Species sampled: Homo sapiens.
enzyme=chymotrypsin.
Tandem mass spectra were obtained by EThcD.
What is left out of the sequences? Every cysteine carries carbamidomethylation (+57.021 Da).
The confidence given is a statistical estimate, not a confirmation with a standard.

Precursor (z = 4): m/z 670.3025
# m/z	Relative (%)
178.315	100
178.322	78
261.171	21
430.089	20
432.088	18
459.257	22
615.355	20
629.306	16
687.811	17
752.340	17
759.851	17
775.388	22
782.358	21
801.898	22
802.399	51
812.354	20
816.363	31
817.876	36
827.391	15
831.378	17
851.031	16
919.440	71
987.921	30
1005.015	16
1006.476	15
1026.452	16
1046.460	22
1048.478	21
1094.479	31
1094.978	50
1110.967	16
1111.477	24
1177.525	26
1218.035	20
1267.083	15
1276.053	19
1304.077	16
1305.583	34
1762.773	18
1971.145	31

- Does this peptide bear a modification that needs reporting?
  No modification to report.

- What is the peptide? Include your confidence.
  LDNVRCSGEEQSLEQCQHRFW
Assignment confidence: almost certain, 99%

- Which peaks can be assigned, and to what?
  - 459.257: c4+
- 615.355: c5+
- 629.306: z4+
- 687.811: z10++
- 759.851: y11++
- 775.388: c6+
- 816.363: z12++
- 817.876: c14++
- 827.391: b7-H2O+
- 919.440: c8+
- 1046.460: z7+H+
- 1048.478: c9+
- 1094.479: c18++
- 1094.978: c18++ isotope
- 1110.967: z17++
- 1111.477: z17++ isotope
- 1177.525: c10+
- 1305.583: c11+

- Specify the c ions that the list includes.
  c4, c5, c6, c8, c9, c10, c11, c14 and c18.

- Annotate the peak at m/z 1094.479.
  m/z 1094.479 is identified as c18++, representing the first 18 residues (LDNVRCSGEEQSLEQCQH), charge 2+.

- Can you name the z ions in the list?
  z4, z10, z12 and z17.

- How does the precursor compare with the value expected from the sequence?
  The error is +1.8 ppm, given a calculated m/z of 670.3013.